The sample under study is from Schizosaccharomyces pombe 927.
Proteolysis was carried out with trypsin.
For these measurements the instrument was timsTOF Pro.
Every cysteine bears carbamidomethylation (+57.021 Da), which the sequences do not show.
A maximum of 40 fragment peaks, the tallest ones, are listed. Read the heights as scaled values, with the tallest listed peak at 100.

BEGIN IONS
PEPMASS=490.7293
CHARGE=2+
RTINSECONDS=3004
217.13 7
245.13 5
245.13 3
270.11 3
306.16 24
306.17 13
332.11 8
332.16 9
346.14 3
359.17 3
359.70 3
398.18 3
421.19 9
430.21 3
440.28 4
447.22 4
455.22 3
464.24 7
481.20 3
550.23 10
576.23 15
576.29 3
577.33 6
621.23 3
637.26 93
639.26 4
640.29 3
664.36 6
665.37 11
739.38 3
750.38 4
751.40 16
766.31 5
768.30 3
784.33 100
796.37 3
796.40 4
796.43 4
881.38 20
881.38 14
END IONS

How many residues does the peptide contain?
Length: 8 residues.

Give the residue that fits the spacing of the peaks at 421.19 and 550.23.
Taking the difference yields 129.04, in agreement with glutamate (E), residue mass 129.04.

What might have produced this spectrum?
  VPFSEDMR - firm, 99%

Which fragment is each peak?
int. PF-28 (217.13), int. PF (245.13), y2 (306.16), int. PFS (332.16), y3 (421.19), y4 (550.23), int. PFSED (576.23), y5 (637.26), y6-18 (766.31), y6 (784.33), y7 (881.38)

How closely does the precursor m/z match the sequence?
m/z (calc) = 490.7289; error = +0.7 ppm.

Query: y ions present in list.
y2, y3, y4, y5, y6 and y7.

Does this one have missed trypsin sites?
Missed sites: 0.